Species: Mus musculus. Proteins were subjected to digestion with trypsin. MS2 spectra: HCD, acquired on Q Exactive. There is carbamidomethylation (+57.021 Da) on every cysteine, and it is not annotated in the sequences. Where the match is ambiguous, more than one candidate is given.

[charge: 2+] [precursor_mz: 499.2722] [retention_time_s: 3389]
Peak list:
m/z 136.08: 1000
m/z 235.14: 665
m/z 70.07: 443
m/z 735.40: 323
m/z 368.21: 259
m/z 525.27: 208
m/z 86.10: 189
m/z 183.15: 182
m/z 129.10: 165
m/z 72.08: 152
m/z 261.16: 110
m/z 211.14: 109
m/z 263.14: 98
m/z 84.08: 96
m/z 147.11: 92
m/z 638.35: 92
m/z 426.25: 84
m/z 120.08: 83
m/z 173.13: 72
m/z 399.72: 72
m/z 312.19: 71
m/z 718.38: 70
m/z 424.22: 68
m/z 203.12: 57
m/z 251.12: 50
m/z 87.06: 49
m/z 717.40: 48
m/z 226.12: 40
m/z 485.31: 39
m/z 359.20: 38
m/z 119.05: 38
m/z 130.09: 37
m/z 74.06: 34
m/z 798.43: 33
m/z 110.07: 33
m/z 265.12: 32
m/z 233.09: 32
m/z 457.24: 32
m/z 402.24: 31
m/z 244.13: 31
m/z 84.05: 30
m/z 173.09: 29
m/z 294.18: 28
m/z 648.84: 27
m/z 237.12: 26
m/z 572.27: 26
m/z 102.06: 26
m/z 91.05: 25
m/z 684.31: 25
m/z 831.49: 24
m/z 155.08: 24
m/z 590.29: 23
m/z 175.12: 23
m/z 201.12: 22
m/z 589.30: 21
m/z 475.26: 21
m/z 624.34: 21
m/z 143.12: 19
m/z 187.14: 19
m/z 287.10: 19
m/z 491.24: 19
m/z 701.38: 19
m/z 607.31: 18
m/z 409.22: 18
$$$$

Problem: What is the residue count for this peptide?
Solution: 8 residues long.

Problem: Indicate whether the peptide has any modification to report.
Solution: No.

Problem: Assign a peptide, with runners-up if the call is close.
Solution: YVPLTYNK
Estimated confidence: 0.99
Could also be: n/a

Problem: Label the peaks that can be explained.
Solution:
147.11 → y1
261.16 → y2
424.22 → y3
525.27 → y4
638.35 → y5
735.40 → y6
368.21 → y6^2
263.14 → b2
129.10 → y1-18
130.09 → y1-17
244.13 → y2-17
717.40 → y6-18
718.38 → y6-17
359.20 → y6-18^2
235.14 → a2
183.15 → internal PL-28
211.14 → internal PL
237.12 → internal TY-28
265.12 → internal TY
294.18 → internal PLT-18
312.19 → internal PLT
475.26 → internal PLTY
589.30 → internal PLTYN
70.07 → Imm-P
72.08 → Imm-V
74.06 → Imm-T
84.08 → Imm-K-17
86.10 → Imm-L/I
87.06 → Imm-N
136.08 → Imm-Y

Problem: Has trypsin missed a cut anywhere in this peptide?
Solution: No missed cleavages.

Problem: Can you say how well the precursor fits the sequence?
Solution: A theoretical m/z of 499.2713 puts the error at +1.8 ppm.

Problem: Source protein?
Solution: Sodium- and chloride-dependent taurine transporter (Slc6a6, O35316), residues 527 to 534.